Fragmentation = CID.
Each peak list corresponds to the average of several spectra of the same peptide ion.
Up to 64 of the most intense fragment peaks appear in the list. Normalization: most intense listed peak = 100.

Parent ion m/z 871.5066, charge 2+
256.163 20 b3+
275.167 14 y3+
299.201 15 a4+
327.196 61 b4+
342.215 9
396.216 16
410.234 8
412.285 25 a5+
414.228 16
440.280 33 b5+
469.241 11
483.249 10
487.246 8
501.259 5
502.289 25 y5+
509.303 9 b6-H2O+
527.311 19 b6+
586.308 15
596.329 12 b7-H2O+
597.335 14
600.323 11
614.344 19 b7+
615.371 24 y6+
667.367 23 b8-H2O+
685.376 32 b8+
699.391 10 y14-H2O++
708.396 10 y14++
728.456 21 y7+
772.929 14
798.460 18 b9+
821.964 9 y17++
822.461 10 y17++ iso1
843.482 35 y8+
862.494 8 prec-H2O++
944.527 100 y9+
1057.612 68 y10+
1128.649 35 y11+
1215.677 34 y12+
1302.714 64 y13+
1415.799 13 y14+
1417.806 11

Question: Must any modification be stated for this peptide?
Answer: No modification to report.

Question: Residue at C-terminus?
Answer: K, lysine.

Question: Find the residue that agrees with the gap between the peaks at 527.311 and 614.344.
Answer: The gap equals 87.033 and corresponds to serine (S), which has a residue mass of 87.032.

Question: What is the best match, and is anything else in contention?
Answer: VVGAISSAITDLINLGAK (0.99)

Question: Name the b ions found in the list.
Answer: b3, b4, b5, b6, b7, b8 and b9.

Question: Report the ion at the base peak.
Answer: That's y9+ at m/z 944.527, in other words the last 9 residues (TDLINLGAK), charge 1+.